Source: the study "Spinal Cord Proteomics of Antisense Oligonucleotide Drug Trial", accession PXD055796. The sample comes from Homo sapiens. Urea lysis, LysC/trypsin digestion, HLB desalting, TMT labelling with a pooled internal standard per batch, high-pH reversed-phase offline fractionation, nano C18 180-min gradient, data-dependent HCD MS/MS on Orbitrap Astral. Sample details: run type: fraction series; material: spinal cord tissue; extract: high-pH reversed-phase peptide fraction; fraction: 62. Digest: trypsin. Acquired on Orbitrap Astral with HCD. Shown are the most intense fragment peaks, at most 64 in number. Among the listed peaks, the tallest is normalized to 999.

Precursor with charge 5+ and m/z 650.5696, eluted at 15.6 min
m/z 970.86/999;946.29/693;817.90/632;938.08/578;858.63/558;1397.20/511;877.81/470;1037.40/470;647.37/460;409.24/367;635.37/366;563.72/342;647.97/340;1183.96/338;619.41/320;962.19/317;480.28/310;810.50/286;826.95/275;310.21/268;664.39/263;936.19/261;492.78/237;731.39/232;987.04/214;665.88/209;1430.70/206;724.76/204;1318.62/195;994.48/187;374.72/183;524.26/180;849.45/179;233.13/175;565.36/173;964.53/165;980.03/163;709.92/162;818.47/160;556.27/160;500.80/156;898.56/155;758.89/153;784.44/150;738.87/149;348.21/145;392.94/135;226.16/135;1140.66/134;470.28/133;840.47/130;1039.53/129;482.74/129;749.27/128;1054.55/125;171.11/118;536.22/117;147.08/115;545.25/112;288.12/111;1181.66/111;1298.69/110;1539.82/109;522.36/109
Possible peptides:
#1 [TMTpro]-AAEAVAAAVGTGATTAAVM[Oxidation]AAAGIAAIGPAK[TMTpro] - 60%
#2 other - 40%
Ions assigned:
m/z 647.37: b4+
m/z 619.41: y3+
m/z 310.21: y3++
m/z 980.03: y19-NH3++
m/z 226.16: y1++
m/z 522.36: y2+